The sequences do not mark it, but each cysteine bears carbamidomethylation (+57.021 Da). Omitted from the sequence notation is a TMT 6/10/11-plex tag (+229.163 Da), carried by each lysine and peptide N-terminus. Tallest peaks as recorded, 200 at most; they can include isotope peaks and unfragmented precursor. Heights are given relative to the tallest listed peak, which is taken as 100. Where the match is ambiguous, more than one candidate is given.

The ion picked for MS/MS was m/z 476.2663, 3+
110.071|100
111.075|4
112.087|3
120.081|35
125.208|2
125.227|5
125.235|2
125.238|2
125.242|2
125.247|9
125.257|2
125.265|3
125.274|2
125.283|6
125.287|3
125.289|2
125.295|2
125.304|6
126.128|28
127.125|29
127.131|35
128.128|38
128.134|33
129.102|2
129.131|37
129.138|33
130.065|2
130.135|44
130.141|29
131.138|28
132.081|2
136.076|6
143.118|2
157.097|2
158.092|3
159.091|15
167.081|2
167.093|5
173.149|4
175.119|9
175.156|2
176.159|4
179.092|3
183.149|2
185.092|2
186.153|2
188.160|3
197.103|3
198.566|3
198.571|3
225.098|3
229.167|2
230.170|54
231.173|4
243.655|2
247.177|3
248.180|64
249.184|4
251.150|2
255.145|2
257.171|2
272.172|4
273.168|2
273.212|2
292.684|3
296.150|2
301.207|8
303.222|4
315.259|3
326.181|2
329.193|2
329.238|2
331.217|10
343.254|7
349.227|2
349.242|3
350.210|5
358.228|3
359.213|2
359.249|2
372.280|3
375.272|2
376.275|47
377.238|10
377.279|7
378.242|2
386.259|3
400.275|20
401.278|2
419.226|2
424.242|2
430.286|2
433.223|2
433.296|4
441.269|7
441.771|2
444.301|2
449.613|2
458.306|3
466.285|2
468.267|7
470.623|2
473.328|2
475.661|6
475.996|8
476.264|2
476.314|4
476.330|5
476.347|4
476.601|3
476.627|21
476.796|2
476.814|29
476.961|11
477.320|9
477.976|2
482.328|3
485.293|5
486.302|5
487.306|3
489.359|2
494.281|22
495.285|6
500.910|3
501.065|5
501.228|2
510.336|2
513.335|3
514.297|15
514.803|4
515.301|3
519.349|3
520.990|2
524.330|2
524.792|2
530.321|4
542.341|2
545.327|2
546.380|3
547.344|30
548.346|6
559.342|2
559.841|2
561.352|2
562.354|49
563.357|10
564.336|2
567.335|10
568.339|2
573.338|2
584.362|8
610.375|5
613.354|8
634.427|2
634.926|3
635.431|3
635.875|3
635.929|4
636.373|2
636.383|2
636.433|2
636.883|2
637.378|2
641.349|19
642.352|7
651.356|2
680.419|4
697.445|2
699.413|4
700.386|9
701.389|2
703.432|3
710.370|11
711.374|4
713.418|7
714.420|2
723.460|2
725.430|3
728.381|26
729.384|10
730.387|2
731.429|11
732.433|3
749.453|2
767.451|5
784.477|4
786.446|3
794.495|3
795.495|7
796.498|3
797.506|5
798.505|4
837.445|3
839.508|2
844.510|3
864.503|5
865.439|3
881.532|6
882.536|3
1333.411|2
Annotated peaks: 376.275 (y1), 562.354 (y2), 699.413 (y3), 350.210 (y3 2+), 786.446 (y4), 331.217 (b1), 494.281 (b2), 641.349 (b3), 728.381 (b4), 865.439 (b5), 433.223 (b5 2+), 359.249 (y1-NH3), 545.327 (y2-NH3), 273.168 (y2-NH3 2+), 710.370 (b4-H2O), 303.222 (a1), 466.285 (a2), 613.354 (a3), 700.386 (a4), 837.445 (a5), 476.264 (precursor 3+), 197.103 (internal-SH-CO), 225.098 (internal-SH), 110.071 (immonium H), 120.081 (immonium F), 136.076 (immonium Y), 159.091 (immonium W), 230.170 (tag ion), 126.128 (reporter), 127.125 (reporter), 127.131 (reporter), 128.128 (reporter), 128.134 (reporter), 129.131 (reporter), 129.138 (reporter), 130.135 (reporter), 130.141 (reporter), 131.138 (reporter), 111.075 (immonium H isotope), 231.173 (tag ion isotope), 377.279 (y1 isotope), 495.285 (b2 isotope), 563.357 (y2 isotope), 642.352 (b3 isotope), 701.389 (a4 isotope), 711.374 (b4-H2O isotope), 729.384 (b4 isotope), 730.387 (b4 2nd isotope)
Leading candidate: TYFSHWK
Estimated confidence: very strong
Runners-up: none in contention
Calculated mass: 1425.7811 Da | Explained intensity: 56% | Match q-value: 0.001 | Protein match: Hemoglobin subunit alpha-1 (hba1, P84609) | Location: 42-48 | Taxon: Gadus morhua | Observed mass: 1425.777 Da | Residues whose order the peaks leave open: none

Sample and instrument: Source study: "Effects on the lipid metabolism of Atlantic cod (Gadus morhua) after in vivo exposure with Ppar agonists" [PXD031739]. The origin of the sample is Gadus morhua. Liver lysed in urea, trypsin digested, TMT 10-plex labelled, high-pH reversed-phase fractionated into 8 fractions, 2-hour nano-LC gradient, Q Exactive HF. Sample details: material: liver. The digest was prepared with trypsin. Fragmentation method: HCD.